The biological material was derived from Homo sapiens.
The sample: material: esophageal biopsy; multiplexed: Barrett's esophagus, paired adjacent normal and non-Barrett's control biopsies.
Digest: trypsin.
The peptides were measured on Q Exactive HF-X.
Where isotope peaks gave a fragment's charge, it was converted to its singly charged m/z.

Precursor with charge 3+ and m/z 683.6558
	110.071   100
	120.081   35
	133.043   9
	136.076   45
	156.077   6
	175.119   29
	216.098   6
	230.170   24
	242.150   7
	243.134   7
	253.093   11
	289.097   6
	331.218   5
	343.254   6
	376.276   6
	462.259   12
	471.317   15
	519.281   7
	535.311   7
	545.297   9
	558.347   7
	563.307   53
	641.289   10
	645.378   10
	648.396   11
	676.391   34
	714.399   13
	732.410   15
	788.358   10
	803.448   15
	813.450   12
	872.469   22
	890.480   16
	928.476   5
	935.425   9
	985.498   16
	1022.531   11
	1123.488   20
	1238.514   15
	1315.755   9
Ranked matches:
#1 [TMT6plex]-LQSSSASYGGGFGGGSC[Carbamidomethyl]QL (prob. 0.90)
PTMs: a TMT 6/10/11-plex tag on the N-terminus and carbamidomethylation on C17; Share of listed intensity explained: 37%; Backbone bonds with an ion: 7 of 18; Protein: Keratin, type I cytoskeletal 13 (KRT13, P13646); Neutral mass: 2047.946 Da; Termini: one end was not made by the enzyme
Fragment matches:
m/z 120.081: immonium F
m/z 133.043: immonium C(cam)
m/z 136.076: immonium Y
m/z 230.170: whole tag
m/z 242.150: y2-H2O+
m/z 243.134: y2-NH3+
m/z 343.254: b1+
m/z 471.317: b2+
m/z 558.347: b3+
m/z 645.378: b4+
m/z 714.399: b5-H2O+
m/z 732.410: b5+
m/z 803.448: b6+
m/z 872.469: b7-H2O+
m/z 890.480: b7+